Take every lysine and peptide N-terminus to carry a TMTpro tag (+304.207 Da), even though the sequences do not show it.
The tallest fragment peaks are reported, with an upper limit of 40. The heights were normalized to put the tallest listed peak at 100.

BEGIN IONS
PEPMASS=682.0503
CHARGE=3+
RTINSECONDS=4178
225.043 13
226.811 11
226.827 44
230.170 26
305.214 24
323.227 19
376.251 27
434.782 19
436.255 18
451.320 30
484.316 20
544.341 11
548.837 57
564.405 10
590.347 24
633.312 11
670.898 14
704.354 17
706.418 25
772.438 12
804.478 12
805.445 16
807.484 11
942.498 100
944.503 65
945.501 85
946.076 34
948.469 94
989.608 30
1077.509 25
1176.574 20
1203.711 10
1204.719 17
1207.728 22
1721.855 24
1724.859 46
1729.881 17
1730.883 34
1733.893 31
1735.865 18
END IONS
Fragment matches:
305.214 → whole tag
434.782 → b2 2+
436.255 → b1
484.316 → b3 2+
548.837 → b4 2+
633.312 → y5
670.898 → b6 2+
704.354 → y6
706.418 → b7 2+
948.469 → y8
1077.509 → y9
1176.574 → y10
Proposed peptide: MKVEPFAMVNNR (very high)
Modifications: only the fixed ones; Elemental formula: C78[13C]14H152N20[15N]4O23S2; Monoisotopic mass: 2043.1255 Da; Precursor error: +1.8 ppm; Backbone bonds with an ion: 6 of 11; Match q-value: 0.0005; Species: Bdellovibrio bacteriovorus; Order not shown by the fragments: P5-F6, M8-R12

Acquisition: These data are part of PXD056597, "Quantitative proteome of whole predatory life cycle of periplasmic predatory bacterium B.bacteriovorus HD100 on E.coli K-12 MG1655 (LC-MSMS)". Species sampled: Bdellovibrio bacteriovorus HD100. Experimental condition: strain: HD100 and K-12 MG1655; material: cell pellet; genotype: wild type; medium: Ca/HEPES buffer. Protease used: trypsin. Mass spectrometer: Orbitrap Fusion Lumos.